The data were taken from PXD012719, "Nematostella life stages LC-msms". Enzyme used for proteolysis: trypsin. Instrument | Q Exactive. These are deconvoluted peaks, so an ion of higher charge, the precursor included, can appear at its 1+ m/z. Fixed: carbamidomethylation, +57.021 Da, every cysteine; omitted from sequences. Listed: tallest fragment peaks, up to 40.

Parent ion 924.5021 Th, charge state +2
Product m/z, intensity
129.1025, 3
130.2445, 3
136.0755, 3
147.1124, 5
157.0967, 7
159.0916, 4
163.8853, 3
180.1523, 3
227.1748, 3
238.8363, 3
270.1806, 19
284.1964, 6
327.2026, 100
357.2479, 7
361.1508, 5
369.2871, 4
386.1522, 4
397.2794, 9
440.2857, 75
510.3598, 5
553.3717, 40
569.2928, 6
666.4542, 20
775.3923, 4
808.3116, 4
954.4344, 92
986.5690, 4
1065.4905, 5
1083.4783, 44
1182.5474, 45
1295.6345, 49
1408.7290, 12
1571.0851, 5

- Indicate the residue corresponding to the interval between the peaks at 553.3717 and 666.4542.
  Difference 113.0825, in line with leucine or isoleucine (L/I) (residue mass 113.0841).

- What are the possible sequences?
  * (+43.01)-ILGLILVEPCGATSSFK (confidence 90%)

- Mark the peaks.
  129.1025: a1, 147.1124: y1, 157.0967: b1, 227.1748: int. LI, 270.1806: b2, 284.1964: int. LGL, 327.2026: b3, 386.1522: int. PCGA, 397.2794: int. LGLI, 440.2857: b4, 553.3717: b5, 569.2928: y5, 666.4542: b6, 954.4344: y9, 1083.4783: y10, 1182.5474: y11, 1295.6345: y12, 1408.7290: y13

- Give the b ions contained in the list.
  b1, b2, b3, b4, b5 and b6.

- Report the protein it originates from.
  Protein NDRG3 (NEMVEDRAFT_v1g247562, A7SUY2), residues 142 to 158.